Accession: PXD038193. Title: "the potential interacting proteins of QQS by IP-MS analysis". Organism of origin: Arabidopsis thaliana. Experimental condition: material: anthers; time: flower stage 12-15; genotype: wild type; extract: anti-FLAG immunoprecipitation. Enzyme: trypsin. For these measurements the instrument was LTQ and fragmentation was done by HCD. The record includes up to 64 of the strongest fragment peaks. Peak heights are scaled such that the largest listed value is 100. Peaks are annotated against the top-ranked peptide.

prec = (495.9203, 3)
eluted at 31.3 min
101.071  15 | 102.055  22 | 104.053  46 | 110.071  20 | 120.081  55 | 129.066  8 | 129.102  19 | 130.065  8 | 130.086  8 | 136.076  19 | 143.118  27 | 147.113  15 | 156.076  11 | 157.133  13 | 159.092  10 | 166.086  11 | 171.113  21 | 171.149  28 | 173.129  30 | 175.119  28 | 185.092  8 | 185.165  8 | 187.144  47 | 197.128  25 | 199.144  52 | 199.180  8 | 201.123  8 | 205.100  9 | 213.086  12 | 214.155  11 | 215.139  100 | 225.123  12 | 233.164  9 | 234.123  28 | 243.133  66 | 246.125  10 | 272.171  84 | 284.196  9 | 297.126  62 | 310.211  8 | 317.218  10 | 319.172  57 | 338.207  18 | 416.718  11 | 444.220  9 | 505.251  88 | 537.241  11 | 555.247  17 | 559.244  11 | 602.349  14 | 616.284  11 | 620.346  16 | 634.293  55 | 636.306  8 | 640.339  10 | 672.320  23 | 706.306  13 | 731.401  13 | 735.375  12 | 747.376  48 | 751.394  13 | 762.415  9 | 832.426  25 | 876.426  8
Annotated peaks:
175.119 y_1
620.346 y_5
735.375 y_6
832.426 y_7
416.718 y_7 2+
555.247 b_5
537.241 b_5-H2O
636.306 b_6-H2O
101.071 imm Q
110.071 imm H
120.081 imm F
Suggested sequence: HSTTQVPDFLNAR [80%]; else none of these [20%]
Observed mass: 1484.739 Da